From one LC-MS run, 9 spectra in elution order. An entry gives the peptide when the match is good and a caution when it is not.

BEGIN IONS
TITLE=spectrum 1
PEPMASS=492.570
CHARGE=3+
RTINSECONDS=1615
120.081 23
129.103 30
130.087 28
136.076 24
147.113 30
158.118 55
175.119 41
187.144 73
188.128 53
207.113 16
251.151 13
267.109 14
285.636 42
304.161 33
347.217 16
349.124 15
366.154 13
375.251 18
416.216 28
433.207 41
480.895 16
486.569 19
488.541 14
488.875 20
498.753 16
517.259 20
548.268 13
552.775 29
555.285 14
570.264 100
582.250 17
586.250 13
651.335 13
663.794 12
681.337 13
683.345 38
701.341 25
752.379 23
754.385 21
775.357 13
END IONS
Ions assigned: 175.12: y1, 285.64: y4^2+, 304.16: y2, 349.12: b3-H2O, 416.22: y10^3+, 433.21: y3, 486.57: precursor-H2O^3+, 498.75: y8^2+, 555.29: y9^2+, 570.26: y4, 681.34: y11^2+, 683.35: y5, 754.39: y6, 775.36: b7-H2O
Sequences that fit:
* NN[Deamidated]HLNQAIHEER, 0.35
* NNHLN[Deamidated]QAIHEER, 0.25
* N[Deamidated]NHLNQAIHEER, 0.20
* NNHLNQ[Deamidated]AIHEER, 0.15

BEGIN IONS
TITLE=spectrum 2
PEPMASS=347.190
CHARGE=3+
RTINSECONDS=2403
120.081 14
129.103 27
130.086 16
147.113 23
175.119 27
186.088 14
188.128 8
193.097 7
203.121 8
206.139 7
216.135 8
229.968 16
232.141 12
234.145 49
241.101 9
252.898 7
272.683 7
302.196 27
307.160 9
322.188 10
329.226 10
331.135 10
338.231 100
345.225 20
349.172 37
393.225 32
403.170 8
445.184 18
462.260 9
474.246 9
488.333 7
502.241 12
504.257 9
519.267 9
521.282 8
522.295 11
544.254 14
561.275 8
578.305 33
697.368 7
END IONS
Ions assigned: 129.10: y1-H2O, 130.09: y1-NH3, 147.11: y1, 216.14: y2-H2O, 234.15: y2, 349.17: y3, 462.26: y4, 561.28: b5-NH3, 578.31: b5
Sequences that fit:
* NLHNVLDSK, 0.99
Explained intensity: 31%

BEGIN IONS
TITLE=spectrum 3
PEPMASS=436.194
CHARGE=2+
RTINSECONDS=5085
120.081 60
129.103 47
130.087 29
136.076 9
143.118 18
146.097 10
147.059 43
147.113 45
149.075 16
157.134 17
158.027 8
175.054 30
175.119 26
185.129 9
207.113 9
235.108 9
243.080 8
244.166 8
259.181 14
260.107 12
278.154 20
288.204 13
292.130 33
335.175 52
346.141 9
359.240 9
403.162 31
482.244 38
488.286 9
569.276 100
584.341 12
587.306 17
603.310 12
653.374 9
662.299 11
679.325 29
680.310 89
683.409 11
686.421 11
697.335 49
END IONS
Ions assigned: 120.08: immonium F, 129.10: y1-H2O, 130.09: y1-NH3, 147.06: a1, 147.11: y1, 175.05: b1, 207.11: int. SF-CO, 235.11: int. SF, 278.15: y2, 292.13: int. SFG, 335.18: y3, 482.24: y4, 569.28: y5, 679.33: y6-H2O, 680.31: y6-NH3, 697.34: y6
Sequences that fit:
* [Carbamyl]-MQSFGMK, 0.99
Explained intensity: 69%

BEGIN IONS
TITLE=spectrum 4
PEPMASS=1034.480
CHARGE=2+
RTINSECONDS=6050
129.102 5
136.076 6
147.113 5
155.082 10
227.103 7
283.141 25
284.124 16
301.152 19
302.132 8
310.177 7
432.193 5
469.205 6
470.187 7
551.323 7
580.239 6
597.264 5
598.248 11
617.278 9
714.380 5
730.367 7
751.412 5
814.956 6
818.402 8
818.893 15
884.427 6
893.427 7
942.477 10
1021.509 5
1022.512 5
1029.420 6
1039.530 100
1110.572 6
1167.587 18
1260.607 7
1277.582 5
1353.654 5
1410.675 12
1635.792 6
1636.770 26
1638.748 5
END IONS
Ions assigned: 129.10: y1-H2O, 136.08: immonium Y, 147.11: y1, 155.08: b2-H2O, 227.10: int. PE, 283.14: b3-H2O, 284.12: b3-NH3, 301.15: b3, 310.18: y2, 432.19: b4, 470.19: int. PEGGQ[Deamidated], 551.32: y4, 617.28: int. PPMYQ, 714.38: y5, 818.89: y15^2+, 942.48: y7, 1022.51: y8-NH3, 1039.53: y8, 1110.57: y9, 1167.59: y10, 1353.65: y12, 1410.68: y13, 1636.77: y15
Sequences that fit:
* ATQMPEGGQ[Deamidated]GAPPMYQLYK, 0.99
Explained intensity: 75%

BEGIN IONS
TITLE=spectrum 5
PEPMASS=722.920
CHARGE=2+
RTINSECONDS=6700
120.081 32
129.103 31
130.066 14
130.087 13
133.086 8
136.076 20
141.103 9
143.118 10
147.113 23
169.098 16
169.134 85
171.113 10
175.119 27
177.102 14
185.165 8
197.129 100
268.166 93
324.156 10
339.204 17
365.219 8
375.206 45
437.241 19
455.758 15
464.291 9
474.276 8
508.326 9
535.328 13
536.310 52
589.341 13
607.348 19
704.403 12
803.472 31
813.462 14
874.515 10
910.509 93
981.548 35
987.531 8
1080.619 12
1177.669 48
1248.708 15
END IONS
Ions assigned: 129.10: y1-H2O, 130.09: y1-NH3, 141.10: int. AP-CO, 143.12: int. VA-CO, 147.11: y1, 169.10: int. AP, 169.13: a2, 171.11: int. VA, 197.13: b2, 268.17: b3, 324.16: int. PPE, 339.20: int. APVA, 365.22: b4, 375.21: y3, 437.24: int. PPEL, 455.76: y8^2+, 464.29: b5, 474.28: y4, 535.33: b6, 536.31: int. PPELV, 589.34: y11^2+, 813.46: y7, 910.51: y8, 981.55: y9, 1080.62: y10, 1177.67: y11, 1248.71: y12
Sequences that fit:
* PVAPVAPPELVPMK, 0.90
Explained intensity: 79%

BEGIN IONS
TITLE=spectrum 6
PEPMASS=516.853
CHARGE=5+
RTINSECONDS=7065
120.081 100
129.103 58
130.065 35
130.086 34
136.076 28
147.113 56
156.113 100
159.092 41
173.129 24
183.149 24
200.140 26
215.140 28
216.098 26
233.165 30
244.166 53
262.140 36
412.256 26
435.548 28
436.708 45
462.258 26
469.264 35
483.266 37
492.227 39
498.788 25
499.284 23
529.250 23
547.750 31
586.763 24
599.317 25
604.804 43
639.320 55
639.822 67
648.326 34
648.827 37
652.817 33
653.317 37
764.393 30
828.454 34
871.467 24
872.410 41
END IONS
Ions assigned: 120.08: immonium F, 129.10: y1-H2O, 130.09: y1-NH3, 147.11: y1, 159.09: immonium W, 262.14: y2, 436.71: y8^2+, 462.26: y4, 492.23: y9-NH3^2+, 529.25: y10^2+, 586.76: y11^2+, 599.32: y5, 604.80: b9^2+, 639.32: b10-H2O^2+, 639.82: b10-H2O^2+ iso1, 648.33: b10^2+, 648.83: b10^2+ iso1, 872.41: y8
Sequences that fit:
* [Acetyl]-LIQFHFHWGSLDGQGSEHTVDK, 0.90
Explained intensity: 52%

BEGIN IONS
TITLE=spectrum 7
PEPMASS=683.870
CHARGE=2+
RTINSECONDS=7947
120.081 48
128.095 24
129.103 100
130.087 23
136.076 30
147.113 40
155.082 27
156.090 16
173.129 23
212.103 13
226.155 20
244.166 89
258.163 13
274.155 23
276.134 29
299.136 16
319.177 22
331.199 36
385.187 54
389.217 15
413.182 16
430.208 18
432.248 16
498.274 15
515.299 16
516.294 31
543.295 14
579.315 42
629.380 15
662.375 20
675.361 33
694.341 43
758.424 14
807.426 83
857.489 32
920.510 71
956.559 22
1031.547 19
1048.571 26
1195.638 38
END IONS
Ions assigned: 120.08: immonium F, 129.10: y1-H2O, 130.09: y1-NH3, 147.11: y1, 226.16: y2-H2O, 244.17: y2, 276.13: int. FQ, 319.18: b2, 331.20: y3, 389.22: int. FQI, 430.21: b3-NH3, 432.25: y4, 543.30: b4-NH3, 579.32: y5, 675.36: precursor-NH3^2+, 694.34: y6, 807.43: y7, 920.51: y8, 1031.55: y9-NH3, 1048.57: y9, 1195.64: y10
Sequences that fit:
* [Carbamyl]-KFQILDFTSPK, 0.99
Explained intensity: 66%

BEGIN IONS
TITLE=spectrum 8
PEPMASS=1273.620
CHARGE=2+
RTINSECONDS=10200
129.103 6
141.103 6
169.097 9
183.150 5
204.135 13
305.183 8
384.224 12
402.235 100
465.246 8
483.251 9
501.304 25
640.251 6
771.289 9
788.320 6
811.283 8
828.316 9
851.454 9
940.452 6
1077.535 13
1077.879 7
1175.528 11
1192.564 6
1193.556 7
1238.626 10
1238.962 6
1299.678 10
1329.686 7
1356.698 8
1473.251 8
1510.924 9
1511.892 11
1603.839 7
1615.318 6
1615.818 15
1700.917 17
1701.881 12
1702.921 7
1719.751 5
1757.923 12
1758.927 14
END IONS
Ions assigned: 129.10: y1-H2O, 204.14: y2, 305.18: y3, 384.22: y4-H2O, 402.24: y4, 501.30: y5, 640.25: b6-NH3, 771.29: b7-NH3, 788.32: b7, 828.32: b8-NH3, 1603.84: y15, 1700.92: y16, 1757.92: y17, 1758.93: y17 iso1
Sequences that fit:
* GQGNWNMGPPGGLQEFNFIVPTGK at M+1, 0.90
Explained intensity: 53%

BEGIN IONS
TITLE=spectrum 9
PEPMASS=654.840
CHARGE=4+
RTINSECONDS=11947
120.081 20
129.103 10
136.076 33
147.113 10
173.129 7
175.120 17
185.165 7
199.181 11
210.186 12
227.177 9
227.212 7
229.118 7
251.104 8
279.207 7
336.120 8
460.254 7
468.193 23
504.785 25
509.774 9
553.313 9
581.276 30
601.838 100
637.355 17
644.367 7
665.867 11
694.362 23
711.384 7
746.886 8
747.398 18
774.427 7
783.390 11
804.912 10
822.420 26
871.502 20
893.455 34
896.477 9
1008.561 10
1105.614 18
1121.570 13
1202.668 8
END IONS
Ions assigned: 136.08: immonium Y, 175.12: y1, 199.18: int. LL-CO, 227.18: int. LL, 229.12: int. LD, 336.12: int. DYG, 460.25: y4, 504.79: b9^2+, 553.31: y11^2+, 601.84: y12^2+, 637.36: y13^2+, 665.87: y14^2+, 747.40: y15^2+, 804.91: b15^2+, 871.50: y9, 1008.56: b9, 1105.61: y11, 1202.67: y12
Sequences that fit:
* MLSHLLQ[Deamidated]ALDYGAPPHGGIALGLDR, 0.55
* MLSHLLQALDYGAPPHGGIALGLDR at M+1, 0.35

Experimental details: Taxon: Homo sapiens. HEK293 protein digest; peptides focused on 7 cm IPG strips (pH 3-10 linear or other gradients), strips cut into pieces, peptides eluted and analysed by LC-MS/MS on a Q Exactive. The proteins were cleaved with trypsin. Frag. method: HCD.